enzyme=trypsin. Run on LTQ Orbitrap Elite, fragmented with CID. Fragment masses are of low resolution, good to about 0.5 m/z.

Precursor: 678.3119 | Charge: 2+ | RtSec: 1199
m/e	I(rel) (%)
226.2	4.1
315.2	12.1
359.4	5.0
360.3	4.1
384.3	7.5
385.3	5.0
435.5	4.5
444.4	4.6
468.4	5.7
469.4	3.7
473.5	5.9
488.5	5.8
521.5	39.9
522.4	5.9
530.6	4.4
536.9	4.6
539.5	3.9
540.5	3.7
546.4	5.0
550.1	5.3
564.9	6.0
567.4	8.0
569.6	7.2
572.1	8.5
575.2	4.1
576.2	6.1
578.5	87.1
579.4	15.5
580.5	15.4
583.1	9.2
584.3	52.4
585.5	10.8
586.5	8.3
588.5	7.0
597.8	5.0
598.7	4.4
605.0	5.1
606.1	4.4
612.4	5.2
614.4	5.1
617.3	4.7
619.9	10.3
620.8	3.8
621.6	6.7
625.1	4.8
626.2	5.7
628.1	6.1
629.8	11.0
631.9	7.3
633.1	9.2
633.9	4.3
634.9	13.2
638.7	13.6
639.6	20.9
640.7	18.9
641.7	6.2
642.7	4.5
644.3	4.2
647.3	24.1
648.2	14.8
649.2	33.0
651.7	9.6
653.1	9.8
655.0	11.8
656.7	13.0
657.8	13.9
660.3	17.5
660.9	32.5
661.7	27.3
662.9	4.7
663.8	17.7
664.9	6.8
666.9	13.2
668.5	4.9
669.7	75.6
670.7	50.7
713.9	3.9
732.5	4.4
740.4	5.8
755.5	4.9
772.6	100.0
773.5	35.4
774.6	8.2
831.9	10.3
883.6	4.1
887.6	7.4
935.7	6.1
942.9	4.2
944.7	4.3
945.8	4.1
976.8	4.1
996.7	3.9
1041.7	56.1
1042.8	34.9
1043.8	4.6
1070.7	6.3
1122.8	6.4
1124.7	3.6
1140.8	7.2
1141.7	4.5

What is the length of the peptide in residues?
Length: 13 residues.

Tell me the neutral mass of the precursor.
In daltons, 1354.609, from (m/z − 1.00728) × 2.

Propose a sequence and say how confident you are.
AENPGDPSDLQGR
Certainty: very strong
Also possible: n/a

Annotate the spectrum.
- 315.2: b3
- 384.3: a4
- 473.5: y4
- 521.5: y10^2
- 567.4: b6-NH3
- 578.5: y11^2
- 584.3: b6
- 585.5: b6 M+1
- 588.5: y5
- 669.7: p-H2O^2
- 755.5: y7-NH3
- 772.6: y7
- 773.5: y7 M+1
- 883.6: b9
- 887.6: y8
- 944.7: y9
- 996.7: b10
- 1041.7: y10
- 1042.8: y10 M+1
- 1124.7: b11

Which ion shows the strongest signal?
The identity of the m/z 772.6 peak is y7: the last 7 residues (PSDLQGR), charge 1+.

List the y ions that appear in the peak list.
y4, y5, y7, y8, y9, y10 and y11.

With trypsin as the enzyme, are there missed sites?
None.

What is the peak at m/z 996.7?
Identity of m/z 996.7: b10 - the first 10 residues (AENPGDPSDL), charge 1+.